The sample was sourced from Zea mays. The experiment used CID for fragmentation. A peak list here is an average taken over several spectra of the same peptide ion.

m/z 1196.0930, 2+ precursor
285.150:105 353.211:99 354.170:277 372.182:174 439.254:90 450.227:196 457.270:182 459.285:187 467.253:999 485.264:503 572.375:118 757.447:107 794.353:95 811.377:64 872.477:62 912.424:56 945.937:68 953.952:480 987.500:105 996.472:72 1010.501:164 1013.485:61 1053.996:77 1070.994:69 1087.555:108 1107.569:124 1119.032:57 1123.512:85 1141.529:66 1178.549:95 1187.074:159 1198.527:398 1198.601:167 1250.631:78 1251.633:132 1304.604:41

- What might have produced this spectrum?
  GVQSIPDNTTQYTNDNALQLAK
Confidence: very high, 99%
Could also be: n/a

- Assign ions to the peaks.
  y4 (459.285) | y5 (572.375) | y7 (757.447) | y8 (872.477) | y10 (1087.555) | y11 (1250.631) | y17++ (953.952) | y18++ (1010.501) | y19++ (1053.996) | b3 (285.150) | b4 (372.182) | b5 (485.264) | b8 (811.377) | b9 (912.424) | b10 (1013.485) | b11 (1141.529) | b12 (1304.604) | b4-H2O (354.170) | b5-H2O (467.253) | b8-NH3 (794.353) | b10-NH3 (996.472) | b11-H2O (1123.512) | a5 (457.270) | precursor-H2O++ (1187.074)

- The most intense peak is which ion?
  For m/z 467.253, the assignment is b5-H2O: the first 5 residues (GVQSI), charge 1+ after loss of water.

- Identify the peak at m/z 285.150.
  The peak at m/z 285.150 belongs to b3, i.e. the first 3 residues (GVQ), charge 1+.

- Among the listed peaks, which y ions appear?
  y4, y5, y7, y8, y10, y11, y17, y18 and y19.

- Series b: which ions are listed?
  b3, b4, b5, b8, b9, b10, b11 and b12.